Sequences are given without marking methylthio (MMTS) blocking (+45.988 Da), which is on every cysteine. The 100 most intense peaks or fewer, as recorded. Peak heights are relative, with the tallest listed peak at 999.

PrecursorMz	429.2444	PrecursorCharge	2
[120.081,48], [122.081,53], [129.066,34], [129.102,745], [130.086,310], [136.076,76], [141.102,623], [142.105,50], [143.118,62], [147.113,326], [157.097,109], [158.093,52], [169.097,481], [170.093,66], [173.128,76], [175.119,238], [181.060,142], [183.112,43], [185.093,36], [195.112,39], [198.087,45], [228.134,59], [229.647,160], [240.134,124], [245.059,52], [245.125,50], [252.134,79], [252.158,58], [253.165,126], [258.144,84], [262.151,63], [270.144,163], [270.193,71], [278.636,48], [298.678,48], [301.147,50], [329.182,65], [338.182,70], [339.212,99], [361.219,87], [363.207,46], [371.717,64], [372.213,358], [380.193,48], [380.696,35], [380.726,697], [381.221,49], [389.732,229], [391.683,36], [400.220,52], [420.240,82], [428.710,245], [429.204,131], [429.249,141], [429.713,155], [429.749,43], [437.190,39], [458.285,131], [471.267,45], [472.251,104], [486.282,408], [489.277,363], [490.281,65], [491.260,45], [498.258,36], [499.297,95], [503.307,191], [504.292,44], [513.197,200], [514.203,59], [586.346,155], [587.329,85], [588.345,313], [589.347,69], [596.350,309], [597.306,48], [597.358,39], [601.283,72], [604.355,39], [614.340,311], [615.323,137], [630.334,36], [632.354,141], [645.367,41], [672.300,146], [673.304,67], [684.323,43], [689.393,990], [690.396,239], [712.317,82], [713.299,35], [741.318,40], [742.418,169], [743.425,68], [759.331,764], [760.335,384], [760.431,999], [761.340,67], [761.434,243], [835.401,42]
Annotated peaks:
175.119: y1
262.151: y2
361.219: y3
489.277: y4
588.345: y5
689.393: y6
760.431: y7
169.097: b2
270.144: b3
158.093: y1-NH3
245.125: y2-NH3
471.267: y4-H2O
472.251: y4-NH3
742.418: y7-H2O
371.717: y7-H2O^2+
252.134: b3-H2O
141.102: a2
420.240: parent-H2O^2+
228.134: internal VQ
329.182: internal TVQ
400.220: internal ATVQ
142.105: a2 M+1
490.281: y4 M+1
589.347: y5 M+1
690.396: y6 M+1
743.425: y7-H2O M+1
761.434: y7 M+1
Putative IDs:
#1 PATVQVSR - 0.99
Modified residues: none
Formula: C36H64N12O12
Calculated mass: 856.4767 Da
Precursor error: -2.8 ppm
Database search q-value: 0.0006
From protein: BAT2 N-terminal domain-containing protein (AXG93_1487s1160, A0A176WN51)
Residues: 1612-1619

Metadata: The sample is from Marchantia polymorpha. Proteins were proteolysed with trypsin. For these measurements the instrument was Orbitrap Exploris 480 and fragmentation was done by HCD.